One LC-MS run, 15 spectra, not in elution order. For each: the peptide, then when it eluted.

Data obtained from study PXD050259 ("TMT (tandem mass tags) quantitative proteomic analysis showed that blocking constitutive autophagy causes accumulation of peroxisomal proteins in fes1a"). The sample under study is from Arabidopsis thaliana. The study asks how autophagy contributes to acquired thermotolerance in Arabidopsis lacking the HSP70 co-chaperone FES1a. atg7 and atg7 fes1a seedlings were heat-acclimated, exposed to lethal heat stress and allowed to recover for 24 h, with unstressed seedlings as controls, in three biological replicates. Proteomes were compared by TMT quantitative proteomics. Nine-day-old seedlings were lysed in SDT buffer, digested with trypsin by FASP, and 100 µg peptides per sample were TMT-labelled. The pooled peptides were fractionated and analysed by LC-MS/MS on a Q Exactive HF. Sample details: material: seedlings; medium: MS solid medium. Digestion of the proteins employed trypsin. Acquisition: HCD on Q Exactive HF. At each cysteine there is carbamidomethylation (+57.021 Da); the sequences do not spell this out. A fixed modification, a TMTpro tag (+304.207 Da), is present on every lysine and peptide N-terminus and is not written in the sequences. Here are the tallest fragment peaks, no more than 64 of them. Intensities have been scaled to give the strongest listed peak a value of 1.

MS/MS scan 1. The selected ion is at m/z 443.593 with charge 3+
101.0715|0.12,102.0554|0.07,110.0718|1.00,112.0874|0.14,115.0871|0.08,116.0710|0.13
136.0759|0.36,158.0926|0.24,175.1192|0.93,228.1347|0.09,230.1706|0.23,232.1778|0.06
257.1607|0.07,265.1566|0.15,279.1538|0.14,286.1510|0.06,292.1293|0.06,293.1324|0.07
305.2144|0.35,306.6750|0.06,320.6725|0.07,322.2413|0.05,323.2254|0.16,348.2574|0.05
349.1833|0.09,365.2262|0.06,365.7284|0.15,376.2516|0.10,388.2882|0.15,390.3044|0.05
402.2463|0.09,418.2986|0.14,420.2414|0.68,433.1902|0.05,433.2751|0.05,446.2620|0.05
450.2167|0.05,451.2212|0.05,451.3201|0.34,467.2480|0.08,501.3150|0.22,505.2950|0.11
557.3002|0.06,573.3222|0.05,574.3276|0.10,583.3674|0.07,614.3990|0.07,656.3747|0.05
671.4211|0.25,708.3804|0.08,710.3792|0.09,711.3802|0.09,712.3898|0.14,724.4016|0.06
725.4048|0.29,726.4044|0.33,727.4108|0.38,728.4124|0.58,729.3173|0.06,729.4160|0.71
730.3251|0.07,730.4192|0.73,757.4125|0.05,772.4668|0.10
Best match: DHTGIVQVR
Probability: 99%
Other candidates: n/a
Matched peaks:
175.1192	y1+ +R
402.2463	y3+ +QV
501.3150	y4+ +V
614.3990	y5+ +I
671.4211	y6+ +G
772.4668	y7+ +T
420.2414	b1+ +D
557.3002	b2+ +H
279.1538	b2++
158.0926	y1-NH3+
257.1607	y2-NH3+
446.2620	y8-H2O++
320.6725	b3-H2O++
349.1833	b4-H2O++
101.0715	Imm-Q
110.0718	Imm-H
112.0874	Imm-R-NH3
305.2144	whole tag
Recorded at 24.4 min

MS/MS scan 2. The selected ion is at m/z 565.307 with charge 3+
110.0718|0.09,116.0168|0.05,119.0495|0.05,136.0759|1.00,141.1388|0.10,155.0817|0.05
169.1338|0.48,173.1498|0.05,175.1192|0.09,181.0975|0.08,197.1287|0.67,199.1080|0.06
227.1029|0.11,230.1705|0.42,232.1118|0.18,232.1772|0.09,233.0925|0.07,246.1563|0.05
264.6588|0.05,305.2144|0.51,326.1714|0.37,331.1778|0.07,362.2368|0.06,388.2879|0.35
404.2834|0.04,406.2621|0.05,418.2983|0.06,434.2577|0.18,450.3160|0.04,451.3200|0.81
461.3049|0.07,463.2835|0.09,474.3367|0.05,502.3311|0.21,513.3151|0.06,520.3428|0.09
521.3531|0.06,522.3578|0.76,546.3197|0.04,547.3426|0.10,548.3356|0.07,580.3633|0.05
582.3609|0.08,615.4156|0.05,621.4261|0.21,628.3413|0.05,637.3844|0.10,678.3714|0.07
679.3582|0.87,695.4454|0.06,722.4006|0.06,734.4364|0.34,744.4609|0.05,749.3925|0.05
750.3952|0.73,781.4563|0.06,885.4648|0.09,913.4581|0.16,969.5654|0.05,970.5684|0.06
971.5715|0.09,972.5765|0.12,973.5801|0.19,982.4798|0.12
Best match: GTTDAYCVAK
Probability: 99%
Other candidates: n/a
Matched peaks:
451.3200	y1+ +K
522.3578	y2+ +A
621.4261	y3+ +V
781.4563	y4+ +C
362.2368	b1+ +G
463.2835	b2+ +T
679.3582	b4+ +TD
750.3952	b5+ +A
913.4581	b6+ +Y
546.3197	b3-H2O+
722.4006	a5+
885.4648	a6+
136.0759	Imm-Y
305.2144	whole tag
Recorded at 40.8 min

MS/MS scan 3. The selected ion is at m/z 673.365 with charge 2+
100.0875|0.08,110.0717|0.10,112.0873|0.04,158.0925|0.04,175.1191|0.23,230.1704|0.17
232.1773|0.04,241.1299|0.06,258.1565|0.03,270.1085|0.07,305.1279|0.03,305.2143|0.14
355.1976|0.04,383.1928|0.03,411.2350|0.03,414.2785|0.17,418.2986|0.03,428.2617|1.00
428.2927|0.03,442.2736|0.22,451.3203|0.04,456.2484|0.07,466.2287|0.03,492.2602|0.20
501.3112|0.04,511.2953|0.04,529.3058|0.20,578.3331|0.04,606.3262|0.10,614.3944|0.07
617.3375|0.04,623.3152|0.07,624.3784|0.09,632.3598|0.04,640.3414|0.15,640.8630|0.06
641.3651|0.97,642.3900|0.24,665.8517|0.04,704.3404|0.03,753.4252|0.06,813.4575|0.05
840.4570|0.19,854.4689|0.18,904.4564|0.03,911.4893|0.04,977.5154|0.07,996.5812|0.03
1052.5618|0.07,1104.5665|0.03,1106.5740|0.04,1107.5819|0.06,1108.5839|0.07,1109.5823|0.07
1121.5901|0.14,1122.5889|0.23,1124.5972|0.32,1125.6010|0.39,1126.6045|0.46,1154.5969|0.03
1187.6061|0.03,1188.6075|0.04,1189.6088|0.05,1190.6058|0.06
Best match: HSLPDGLM(ox)R
Probability: 99%
Other candidates: n/a
Matched peaks:
175.1191	y1+ +R
492.2602	y4+ +GLM(ox)
704.3404	y6+ +PD
904.4564	y8+ +SL
442.2736	b1+ +H
529.3058	b2+ +S
642.3900	b3+ +L
854.4689	b5+ +PD
911.4893	b6+ +G
456.2484	b6++
158.0925	y1-NH3+
258.1565	y2-CH4SO+
305.1279	y2-NH3+
428.2617	y4-CH4SO+
640.3414	y6-CH4SO+
753.4252	y7-CH4SO+
840.4570	y8-CH4SO+
511.2953	b2-H2O+
624.3784	b3-H2O+
414.2785	a1+
501.3112	a2+
614.3944	a3+
641.3651	p-CH4SO++
270.1085	int PDG
383.1928	int LPDG
110.0717	Imm-H
112.0873	Imm-R-NH3
305.2143	whole tag
Recorded at 29.2 min

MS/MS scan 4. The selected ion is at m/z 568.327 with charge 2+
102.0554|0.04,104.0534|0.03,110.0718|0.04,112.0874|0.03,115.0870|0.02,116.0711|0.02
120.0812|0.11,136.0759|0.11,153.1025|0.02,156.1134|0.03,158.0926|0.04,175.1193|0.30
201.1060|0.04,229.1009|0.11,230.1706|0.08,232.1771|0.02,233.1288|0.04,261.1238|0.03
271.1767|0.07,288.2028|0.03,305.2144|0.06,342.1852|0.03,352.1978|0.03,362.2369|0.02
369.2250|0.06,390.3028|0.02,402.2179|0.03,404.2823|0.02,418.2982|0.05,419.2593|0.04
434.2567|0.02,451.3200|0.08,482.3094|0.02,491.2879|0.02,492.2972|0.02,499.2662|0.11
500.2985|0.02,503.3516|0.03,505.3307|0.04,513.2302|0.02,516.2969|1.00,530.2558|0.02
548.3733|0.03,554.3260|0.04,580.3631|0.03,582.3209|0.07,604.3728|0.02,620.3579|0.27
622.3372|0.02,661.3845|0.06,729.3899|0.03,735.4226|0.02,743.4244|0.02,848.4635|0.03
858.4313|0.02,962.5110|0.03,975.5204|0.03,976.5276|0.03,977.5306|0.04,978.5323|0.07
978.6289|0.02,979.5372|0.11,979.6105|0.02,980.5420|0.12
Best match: LSDPMIR
Probability: 85%
Other candidates: n/a
Matched peaks:
175.1193	y1+ +R
288.2028	y2+ +I
516.2969	y4+ +PM
418.2982	b1+ +L
505.3307	b2+ +S
620.3579	b3+ +D
158.0926	y1-NH3+
271.1767	y2-NH3+
402.2179	y3-NH3+
499.2662	y4-NH3+
390.3028	a1+
201.1060	int PM-CO
229.1009	int PM
342.1852	int PMI
104.0534	Imm-M
112.0874	Imm-R-NH3
305.2144	whole tag
Recorded at 51.4 min

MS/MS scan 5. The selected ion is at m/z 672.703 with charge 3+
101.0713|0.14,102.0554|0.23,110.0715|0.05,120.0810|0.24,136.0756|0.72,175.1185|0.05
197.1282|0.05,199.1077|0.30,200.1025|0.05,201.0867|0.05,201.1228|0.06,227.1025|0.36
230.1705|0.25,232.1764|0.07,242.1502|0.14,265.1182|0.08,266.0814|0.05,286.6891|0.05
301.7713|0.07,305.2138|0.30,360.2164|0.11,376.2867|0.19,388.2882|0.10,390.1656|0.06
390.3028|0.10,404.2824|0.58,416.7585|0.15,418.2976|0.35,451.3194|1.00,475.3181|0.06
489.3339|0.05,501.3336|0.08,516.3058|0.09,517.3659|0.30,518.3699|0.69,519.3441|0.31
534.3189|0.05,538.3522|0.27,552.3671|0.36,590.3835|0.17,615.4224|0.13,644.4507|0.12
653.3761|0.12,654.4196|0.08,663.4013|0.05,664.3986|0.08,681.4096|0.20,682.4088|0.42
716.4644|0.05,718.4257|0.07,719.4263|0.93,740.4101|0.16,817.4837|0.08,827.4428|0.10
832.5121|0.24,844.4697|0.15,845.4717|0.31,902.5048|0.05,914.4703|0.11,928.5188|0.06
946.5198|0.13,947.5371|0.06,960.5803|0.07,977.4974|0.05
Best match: ITAELQAASSSDSK
Probability: 90%
Other candidates: n/a
Matched peaks:
451.3194	y1+ +K
538.3522	y2+ +S
653.3761	y3+ +D
740.4101	y4+ +S
827.4428	y5+ +S
914.4703	y6+ +S
418.2976	b1+ +I
519.3441	b2+ +T
590.3835	b3+ +A
719.4263	b4+ +E
832.5121	b5+ +L
501.3336	b2-H2O+
390.3028	a1+
101.0713	Imm-Q
102.0554	Imm-E
305.2138	whole tag
Recorded at 81.7 min

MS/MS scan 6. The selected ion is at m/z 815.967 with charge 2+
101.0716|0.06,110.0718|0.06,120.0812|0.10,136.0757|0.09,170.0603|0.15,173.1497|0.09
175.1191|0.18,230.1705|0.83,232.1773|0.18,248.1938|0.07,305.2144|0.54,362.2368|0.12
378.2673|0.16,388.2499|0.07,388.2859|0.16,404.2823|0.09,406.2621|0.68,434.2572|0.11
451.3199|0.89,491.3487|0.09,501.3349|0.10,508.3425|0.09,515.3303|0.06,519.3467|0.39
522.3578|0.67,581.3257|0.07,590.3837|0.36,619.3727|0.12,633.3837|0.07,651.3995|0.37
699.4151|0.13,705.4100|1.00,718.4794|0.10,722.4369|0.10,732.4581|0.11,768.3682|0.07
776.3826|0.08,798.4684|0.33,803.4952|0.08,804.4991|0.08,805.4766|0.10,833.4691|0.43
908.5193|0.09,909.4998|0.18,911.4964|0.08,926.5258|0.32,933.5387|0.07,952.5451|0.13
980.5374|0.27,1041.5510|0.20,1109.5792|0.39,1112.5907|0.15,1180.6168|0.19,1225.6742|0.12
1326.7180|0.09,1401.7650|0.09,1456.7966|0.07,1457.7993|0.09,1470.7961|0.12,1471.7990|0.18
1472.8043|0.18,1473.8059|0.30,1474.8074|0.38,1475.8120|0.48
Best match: TLADQFEAK
Probability: 99%
Other candidates: n/a
Matched peaks:
451.3199	y1+ +K
522.3578	y2+ +A
651.3995	y3+ +E
798.4684	y4+ +F
926.5258	y5+ +Q
1041.5510	y6+ +D
1112.5907	y7+ +A
1225.6742	y8+ +L
406.2621	b1+ +T
519.3467	b2+ +L
590.3837	b3+ +A
705.4100	b4+ +D
833.4691	b5+ +Q
980.5374	b6+ +F
1109.5792	b7+ +E
1180.6168	b8+ +A
633.3837	y3-H2O+
908.5193	y5-H2O+
909.4998	y5-NH3+
501.3349	b2-H2O+
378.2673	a1+
491.3487	a2+
805.4766	a5+
952.5451	a6+
101.0716	Imm-Q
120.0812	Imm-F
305.2144	whole tag
Recorded at 58.9 min

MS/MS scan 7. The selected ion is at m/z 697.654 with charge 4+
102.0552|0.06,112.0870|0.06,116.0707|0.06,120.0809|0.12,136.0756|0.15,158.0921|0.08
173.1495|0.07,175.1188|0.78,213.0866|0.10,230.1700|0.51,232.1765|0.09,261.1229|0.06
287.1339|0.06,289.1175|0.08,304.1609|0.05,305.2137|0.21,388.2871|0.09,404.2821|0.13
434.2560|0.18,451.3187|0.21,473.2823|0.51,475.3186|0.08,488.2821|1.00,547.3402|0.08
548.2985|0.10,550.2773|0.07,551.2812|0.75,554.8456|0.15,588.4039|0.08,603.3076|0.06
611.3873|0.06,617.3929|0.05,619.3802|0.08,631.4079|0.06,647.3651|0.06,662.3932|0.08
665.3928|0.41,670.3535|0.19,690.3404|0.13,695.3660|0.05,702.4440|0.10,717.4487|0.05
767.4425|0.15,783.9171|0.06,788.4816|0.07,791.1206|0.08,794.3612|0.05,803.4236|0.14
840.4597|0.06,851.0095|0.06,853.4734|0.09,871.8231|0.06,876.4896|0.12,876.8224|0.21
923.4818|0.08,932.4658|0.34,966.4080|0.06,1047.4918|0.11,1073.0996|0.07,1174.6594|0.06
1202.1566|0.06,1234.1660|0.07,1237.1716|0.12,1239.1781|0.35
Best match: ELKEISKDEISDALER
Probability: 99%
Other candidates: n/a
Matched peaks:
175.1188	y1+ +R
304.1609	y2+ +E
488.2821	y4+ +AL
603.3076	y5+ +D
690.3404	y6+ +S
803.4236	y7+ +I
932.4658	y8+ +E
1047.4918	y9+ +D
783.9171	y11++ +SK
840.4597	y12++ +I
434.2560	b1+ +E
547.3402	b2+ +L
554.8456	b4++ +KE
611.3873	b5++ +I
619.3802	b8+++ +SKD
662.3932	b9+++ +E
767.4425	b12+++ +ISD
791.1206	b13+++ +A
871.8231	b15+++ +LE
158.0921	y1-NH3+
287.1339	y2-NH3+
102.0552	Imm-E
112.0870	Imm-R-NH3
305.2137	whole tag
Recorded at 73.4 min

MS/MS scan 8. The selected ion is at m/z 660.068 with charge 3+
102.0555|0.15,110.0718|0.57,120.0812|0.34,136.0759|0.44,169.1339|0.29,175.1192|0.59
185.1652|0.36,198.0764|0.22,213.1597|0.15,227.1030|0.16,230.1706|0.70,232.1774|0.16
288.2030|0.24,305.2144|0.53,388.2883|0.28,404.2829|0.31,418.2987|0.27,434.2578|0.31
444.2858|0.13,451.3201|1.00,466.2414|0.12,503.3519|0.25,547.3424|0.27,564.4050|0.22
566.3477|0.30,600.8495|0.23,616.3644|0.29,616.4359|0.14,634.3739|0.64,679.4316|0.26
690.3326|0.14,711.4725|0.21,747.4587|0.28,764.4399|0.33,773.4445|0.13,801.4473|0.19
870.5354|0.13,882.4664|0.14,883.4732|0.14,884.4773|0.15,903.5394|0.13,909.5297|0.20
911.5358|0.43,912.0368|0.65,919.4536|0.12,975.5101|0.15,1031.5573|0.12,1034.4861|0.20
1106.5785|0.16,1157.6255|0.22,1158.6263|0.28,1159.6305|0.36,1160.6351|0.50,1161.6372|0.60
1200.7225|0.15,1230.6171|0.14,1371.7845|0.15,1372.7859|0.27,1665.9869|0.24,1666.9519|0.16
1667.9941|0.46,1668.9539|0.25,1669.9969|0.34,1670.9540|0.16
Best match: VVIRDSPEVLDK
Probability: 99%
Other candidates: n/a
Matched peaks:
451.3201	y1+ +K
566.3477	y2+ +D
679.4316	y3+ +L
404.2829	b1+ +V
503.3519	b2+ +V
616.4359	b3+ +I
444.2858	b5++ +RD
600.8495	b8++ +SPE
764.4399	b11++ +VLD
870.5354	b5-NH3+
102.0555	Imm-E
305.2144	whole tag
Recorded at 56.1 min

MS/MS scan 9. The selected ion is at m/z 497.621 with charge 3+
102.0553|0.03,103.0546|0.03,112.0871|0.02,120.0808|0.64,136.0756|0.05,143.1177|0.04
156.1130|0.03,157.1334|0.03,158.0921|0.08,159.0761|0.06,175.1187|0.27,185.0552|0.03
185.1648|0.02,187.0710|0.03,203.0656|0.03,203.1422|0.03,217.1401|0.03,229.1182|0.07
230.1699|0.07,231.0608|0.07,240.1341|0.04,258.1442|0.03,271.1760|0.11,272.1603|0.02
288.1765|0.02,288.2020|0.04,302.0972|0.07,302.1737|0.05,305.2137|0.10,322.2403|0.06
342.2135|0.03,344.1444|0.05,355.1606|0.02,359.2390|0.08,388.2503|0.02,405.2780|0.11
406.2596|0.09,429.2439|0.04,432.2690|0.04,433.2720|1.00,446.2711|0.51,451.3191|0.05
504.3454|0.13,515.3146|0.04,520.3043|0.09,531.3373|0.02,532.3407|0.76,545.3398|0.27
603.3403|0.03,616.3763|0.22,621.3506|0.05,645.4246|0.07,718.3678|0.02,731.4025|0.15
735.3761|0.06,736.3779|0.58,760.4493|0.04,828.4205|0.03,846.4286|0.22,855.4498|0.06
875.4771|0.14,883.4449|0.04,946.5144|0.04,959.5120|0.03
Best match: QVLDDAVSALR
Probability: 99%
Other candidates: n/a
Matched peaks:
175.1187	y1+ +R
288.2020	y2+ +L
359.2390	y3+ +A
446.2711	y4+ +S
545.3398	y5+ +V
616.3763	y6+ +A
731.4025	y7+ +D
846.4286	y8+ +D
959.5120	y9+ +L
433.2720	b1+ +Q
532.3407	b2+ +V
645.4246	b3+ +L
760.4493	b4+ +D
875.4771	b5+ +D
946.5144	b6+ +A
158.0921	y1-NH3+
271.1760	y2-NH3+
342.2135	y3-NH3+
429.2439	y4-NH3+
828.4205	y8-H2O+
515.3146	b2-NH3+
405.2780	a1+
504.3454	a2+
159.0761	int SA
187.0710	int DA
203.0656	int DD-CO
229.1182	int LD
231.0608	int DD
240.1341	int AVS-H2O
258.1442	int AVS
272.1603	int SAL
302.0972	int DDA
344.1444	int LDD
112.0871	Imm-R-NH3
305.2137	whole tag
Recorded at 74.4 min

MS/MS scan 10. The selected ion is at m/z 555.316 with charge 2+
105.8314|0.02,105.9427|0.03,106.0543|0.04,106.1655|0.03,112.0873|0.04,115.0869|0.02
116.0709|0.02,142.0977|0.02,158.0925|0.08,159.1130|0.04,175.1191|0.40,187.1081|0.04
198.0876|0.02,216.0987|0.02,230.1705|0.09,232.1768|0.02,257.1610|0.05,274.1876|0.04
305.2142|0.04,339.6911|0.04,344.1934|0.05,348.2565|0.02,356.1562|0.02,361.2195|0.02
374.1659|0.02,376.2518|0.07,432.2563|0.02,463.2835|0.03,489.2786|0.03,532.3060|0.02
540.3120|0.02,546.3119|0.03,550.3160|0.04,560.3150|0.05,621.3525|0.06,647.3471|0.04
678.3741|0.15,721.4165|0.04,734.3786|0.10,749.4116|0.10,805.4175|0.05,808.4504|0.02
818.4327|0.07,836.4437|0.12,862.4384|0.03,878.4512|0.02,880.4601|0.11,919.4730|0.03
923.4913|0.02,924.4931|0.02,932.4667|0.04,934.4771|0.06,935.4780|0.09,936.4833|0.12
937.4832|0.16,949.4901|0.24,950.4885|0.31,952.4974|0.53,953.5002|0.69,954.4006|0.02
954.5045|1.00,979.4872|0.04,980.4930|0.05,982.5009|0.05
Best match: ASSAGASVR
Probability: 99%
Other candidates: n/a
Matched peaks:
175.1191	y1+ +R
274.1876	y2+ +V
361.2195	y3+ +S
432.2563	y4+ +A
489.2786	y5+ +G
560.3150	y6+ +A
647.3471	y7+ +S
734.3786	y8+ +S
376.2518	b1+ +A
463.2835	b2+ +S
550.3160	b3+ +S
621.3525	b4+ +A
678.3741	b5+ +G
749.4116	b6+ +A
836.4437	b7+ +S
158.0925	y1-NH3+
257.1610	y2-NH3+
344.1934	y3-NH3+
532.3060	b3-H2O+
818.4327	b7-H2O+
348.2565	a1+
721.4165	a6+
808.4504	a7+
546.3119	p-H2O++
198.0876	int SAG-H2O
216.0987	int SAG
112.0873	Imm-R-NH3
305.2142	whole tag
Recorded at 15.4 min

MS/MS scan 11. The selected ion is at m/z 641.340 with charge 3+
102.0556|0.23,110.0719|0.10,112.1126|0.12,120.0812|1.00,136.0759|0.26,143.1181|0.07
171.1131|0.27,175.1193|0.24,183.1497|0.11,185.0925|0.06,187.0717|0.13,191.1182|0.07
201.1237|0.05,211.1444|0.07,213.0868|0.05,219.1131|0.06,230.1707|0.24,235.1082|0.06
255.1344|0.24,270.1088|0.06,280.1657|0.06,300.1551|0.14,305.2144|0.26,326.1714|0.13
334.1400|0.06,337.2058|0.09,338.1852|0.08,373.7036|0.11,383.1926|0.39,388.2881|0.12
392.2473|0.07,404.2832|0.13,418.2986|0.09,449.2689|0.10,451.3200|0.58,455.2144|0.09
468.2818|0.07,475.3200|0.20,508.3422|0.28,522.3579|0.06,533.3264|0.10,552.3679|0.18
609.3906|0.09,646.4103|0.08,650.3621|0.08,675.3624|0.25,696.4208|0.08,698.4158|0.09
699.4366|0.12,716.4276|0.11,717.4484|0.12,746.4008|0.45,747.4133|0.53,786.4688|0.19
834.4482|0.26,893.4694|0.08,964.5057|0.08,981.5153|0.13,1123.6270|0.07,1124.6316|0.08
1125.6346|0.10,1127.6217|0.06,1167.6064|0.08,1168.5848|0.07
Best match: SGPEAFAFDSTGK
Probability: 99%
Other candidates: n/a
Matched peaks:
451.3200	y1+ +K
508.3422	y2+ +G
609.3906	y3+ +T
696.4208	y4+ +S
392.2473	b1+ +S
449.2689	b2+ +G
675.3624	b4+ +PE
746.4008	b5+ +A
893.4694	b6+ +F
964.5057	b7+ +A
334.1400	int AFD
102.0556	Imm-E
120.0812	Imm-F
305.2144	whole tag
Recorded at 63.9 min

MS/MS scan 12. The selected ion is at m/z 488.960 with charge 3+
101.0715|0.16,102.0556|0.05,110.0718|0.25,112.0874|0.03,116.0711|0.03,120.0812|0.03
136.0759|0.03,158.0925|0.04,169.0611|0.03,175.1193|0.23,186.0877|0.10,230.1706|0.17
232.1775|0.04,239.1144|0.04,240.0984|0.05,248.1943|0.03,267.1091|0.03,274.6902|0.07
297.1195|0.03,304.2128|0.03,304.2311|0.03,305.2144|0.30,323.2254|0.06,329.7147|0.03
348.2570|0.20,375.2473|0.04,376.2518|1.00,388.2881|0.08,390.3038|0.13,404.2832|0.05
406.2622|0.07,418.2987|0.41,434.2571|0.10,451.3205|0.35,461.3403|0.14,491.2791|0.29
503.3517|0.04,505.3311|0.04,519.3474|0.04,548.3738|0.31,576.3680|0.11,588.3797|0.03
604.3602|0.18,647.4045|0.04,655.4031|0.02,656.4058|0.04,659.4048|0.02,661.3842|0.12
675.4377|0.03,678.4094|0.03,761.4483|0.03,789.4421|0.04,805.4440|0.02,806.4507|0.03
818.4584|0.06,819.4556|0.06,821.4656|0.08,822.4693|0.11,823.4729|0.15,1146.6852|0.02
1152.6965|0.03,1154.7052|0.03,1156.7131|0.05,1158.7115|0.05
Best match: EGLGQQPK
Probability: 99%
Other candidates: n/a
Matched peaks:
451.3205	y1+ +K
548.3738	y2+ +P
274.6902	y2++
434.2571	b1+ +E
491.2791	b2+ +G
604.3602	b3+ +L
661.3842	b4+ +G
789.4421	b5+ +Q
659.4048	y3-NH3+
406.2622	a1+
576.3680	a3+
761.4483	a5+
101.0715	Imm-Q
102.0556	Imm-E
305.2144	whole tag
Recorded at 31.5 min

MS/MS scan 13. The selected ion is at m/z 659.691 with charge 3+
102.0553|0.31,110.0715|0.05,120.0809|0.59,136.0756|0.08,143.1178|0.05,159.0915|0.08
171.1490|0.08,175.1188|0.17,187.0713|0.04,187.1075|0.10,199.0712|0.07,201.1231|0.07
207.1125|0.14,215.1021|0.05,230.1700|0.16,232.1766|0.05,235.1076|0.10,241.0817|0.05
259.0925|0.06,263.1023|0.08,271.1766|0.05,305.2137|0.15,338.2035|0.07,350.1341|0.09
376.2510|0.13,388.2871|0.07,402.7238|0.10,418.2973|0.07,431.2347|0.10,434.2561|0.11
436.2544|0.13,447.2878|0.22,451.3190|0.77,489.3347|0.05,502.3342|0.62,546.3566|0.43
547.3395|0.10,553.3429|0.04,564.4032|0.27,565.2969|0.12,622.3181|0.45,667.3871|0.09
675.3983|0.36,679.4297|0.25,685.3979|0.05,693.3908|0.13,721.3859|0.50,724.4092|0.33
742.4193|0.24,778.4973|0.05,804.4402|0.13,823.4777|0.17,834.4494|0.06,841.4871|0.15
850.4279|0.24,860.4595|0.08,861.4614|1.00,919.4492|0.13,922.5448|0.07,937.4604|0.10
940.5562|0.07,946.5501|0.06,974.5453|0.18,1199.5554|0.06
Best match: MEGVESFDVDIK
Probability: 99%
Other candidates: n/a
Matched peaks:
451.3190	y1+ +K
564.4032	y2+ +I
679.4297	y3+ +D
778.4973	y4+ +V
436.2544	b1+ +M
565.2969	b2+ +E
622.3181	b3+ +G
721.3859	b4+ +V
850.4279	b5+ +E
937.4604	b6+ +S
1199.5554	b8+ +FD
919.4492	b6-H2O+
693.3908	a4+
350.1341	int SFD
102.0553	Imm-E
120.0809	Imm-F
305.2137	whole tag
Recorded at 75.0 min

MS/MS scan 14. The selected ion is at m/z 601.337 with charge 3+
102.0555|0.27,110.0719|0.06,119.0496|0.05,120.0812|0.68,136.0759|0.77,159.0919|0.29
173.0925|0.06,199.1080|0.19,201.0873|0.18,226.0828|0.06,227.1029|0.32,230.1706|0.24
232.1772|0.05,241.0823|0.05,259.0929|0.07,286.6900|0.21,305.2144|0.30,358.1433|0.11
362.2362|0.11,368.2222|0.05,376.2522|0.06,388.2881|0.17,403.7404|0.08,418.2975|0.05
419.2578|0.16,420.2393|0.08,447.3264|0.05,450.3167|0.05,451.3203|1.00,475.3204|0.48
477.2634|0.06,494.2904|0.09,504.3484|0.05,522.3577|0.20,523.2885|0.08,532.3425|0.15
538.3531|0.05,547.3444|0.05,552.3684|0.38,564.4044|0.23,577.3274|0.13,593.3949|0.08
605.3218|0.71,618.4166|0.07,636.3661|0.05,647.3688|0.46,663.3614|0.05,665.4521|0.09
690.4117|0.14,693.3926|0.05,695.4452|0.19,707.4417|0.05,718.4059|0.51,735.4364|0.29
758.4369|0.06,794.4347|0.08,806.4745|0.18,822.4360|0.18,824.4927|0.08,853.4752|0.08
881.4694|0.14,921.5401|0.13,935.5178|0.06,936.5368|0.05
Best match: DGQLYPEMIK
Probability: 99%
Other candidates: n/a
Matched peaks:
451.3203	y1+ +K
564.4044	y2+ +I
695.4452	y3+ +M
824.4927	y4+ +E
921.5401	y5+ +P
420.2393	b1+ +D
477.2634	b2+ +G
605.3218	b3+ +Q
718.4059	b4+ +L
881.4694	b5+ +Y
806.4745	y4-H2O+
403.7404	y4-H2O++
577.3274	a3+
690.4117	a4+
853.4752	a5+
358.1433	int PEM
102.0555	Imm-E
136.0759	Imm-Y
305.2144	whole tag
Recorded at 66.5 min

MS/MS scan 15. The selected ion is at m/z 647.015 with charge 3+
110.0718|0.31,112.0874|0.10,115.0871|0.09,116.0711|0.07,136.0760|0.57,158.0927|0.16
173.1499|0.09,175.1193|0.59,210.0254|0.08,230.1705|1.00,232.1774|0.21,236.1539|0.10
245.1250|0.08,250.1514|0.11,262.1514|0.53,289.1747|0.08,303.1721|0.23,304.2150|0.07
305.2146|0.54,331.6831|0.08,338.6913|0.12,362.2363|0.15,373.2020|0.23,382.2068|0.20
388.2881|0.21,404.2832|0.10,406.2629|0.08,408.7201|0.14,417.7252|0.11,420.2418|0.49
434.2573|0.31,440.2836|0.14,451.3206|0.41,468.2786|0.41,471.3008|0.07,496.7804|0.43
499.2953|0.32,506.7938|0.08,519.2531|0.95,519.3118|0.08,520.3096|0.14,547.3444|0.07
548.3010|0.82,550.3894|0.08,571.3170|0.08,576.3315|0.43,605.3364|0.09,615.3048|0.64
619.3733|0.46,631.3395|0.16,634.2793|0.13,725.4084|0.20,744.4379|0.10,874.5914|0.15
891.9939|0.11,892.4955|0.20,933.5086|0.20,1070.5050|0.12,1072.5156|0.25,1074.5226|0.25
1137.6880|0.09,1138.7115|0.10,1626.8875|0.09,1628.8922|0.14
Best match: YYLKEDGAESR
Probability: 90%
Other candidates: n/a
Matched peaks:
175.1193	y1+ +R
262.1514	y2+ +S
519.2531	y5+ +GAE
634.2793	y6+ +D
468.2786	b1+ +Y
631.3395	b2+ +Y
158.0927	y1-NH3+
245.1250	y2-NH3+
440.2836	a1+
112.0874	Imm-R-NH3
136.0760	Imm-Y
305.2146	whole tag
Recorded at 42.3 min